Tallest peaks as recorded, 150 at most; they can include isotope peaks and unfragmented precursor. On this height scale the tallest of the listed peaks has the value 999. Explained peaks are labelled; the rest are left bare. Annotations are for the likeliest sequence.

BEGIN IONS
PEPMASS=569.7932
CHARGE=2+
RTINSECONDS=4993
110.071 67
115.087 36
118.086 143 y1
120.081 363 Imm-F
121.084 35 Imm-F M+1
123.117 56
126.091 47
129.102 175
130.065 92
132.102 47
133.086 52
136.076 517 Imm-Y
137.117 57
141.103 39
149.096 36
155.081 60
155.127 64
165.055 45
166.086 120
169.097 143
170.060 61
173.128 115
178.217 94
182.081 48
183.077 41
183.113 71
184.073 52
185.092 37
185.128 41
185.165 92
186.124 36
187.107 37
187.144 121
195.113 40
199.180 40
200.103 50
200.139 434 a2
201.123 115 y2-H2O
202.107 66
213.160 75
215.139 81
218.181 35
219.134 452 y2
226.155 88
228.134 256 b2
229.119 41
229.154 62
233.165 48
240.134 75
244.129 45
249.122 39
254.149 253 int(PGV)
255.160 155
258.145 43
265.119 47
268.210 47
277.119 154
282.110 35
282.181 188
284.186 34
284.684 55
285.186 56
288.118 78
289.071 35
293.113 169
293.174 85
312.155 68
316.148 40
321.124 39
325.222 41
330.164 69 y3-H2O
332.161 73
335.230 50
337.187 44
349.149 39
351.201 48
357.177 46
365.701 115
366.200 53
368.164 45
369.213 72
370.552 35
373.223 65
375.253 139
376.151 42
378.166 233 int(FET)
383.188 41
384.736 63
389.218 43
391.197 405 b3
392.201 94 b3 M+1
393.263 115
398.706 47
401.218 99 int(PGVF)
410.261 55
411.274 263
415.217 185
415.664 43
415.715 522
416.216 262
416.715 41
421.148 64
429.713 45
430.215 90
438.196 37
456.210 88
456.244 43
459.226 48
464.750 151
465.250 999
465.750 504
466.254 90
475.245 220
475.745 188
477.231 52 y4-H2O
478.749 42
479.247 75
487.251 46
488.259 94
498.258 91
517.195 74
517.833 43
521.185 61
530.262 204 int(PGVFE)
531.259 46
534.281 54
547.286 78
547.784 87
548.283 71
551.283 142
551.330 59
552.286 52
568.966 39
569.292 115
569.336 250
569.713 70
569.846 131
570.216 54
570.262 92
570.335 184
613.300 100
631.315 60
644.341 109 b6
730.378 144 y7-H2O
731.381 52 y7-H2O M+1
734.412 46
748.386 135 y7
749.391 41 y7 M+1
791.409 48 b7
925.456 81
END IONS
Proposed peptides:
* NLYPGVFETV 99%
Mods: none
Formula: C54H79N11O16
Calculated monoisotopic mass: 1137.5706 Da
Precursor mass error: +1.1 ppm
Share of listed intensity explained: 27%
Bonds covered: 6 of 9
Protein: Coagulation factor VIII (F8, P00451)
Precursor neutral mass: 1137.572 Da
Order not fixed by the main ion series: N1-L2, P4-V6

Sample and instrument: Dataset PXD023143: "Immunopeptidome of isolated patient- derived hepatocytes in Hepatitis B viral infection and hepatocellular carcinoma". The sample derives from Homo sapiens. Sample conditions: extract: HLA-I bound peptides (immunoprecipitation). The spectra come from peptides that were not subjected to protease digestion. The instrument in this experiment was Orbitrap Fusion Lumos; ions were fragmented by HCD.